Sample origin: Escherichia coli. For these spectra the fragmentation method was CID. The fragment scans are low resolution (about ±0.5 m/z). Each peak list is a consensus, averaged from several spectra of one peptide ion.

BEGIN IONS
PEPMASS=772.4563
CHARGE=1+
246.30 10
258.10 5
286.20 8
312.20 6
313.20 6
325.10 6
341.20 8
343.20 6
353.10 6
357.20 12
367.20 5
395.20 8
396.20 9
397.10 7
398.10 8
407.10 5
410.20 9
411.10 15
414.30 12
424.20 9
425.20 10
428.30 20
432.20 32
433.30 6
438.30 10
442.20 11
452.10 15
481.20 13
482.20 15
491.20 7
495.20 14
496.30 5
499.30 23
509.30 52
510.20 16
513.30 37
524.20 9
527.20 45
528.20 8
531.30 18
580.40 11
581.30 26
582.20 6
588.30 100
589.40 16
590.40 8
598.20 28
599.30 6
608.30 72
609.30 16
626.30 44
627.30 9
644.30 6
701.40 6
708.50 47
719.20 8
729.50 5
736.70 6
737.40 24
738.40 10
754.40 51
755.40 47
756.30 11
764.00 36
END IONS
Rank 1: ALGVGEVK (0.99)
Mods: none; Molecular formula: C34H61N9O11; Calculated mass: 771.4491 Da; Bond coverage: 6 of 7; Protein: 3-hydroxydecanoyl-[acyl-carrier-protein] dehydratase (fabA, P0A6Q3); Organism: Escherichia coli; Stretches of unproven order: G5-E6
Identified fragments: 432.20 is y4, 531.30 is y5, 588.30 is y6, 701.40 is y7, 527.20 is b6, 626.30 is b7, 357.20 is y3-H2O, 513.30 is y5-H2O, 509.30 is b6-H2O, 608.30 is b7-H2O, 754.40 is parent-H2O, 433.30 is y4 13C, 510.20 is b6-H2O 13C, 528.20 is b6 13C, 589.40 is y6 13C, 609.30 is b7-H2O 13C, 627.30 is b7 13C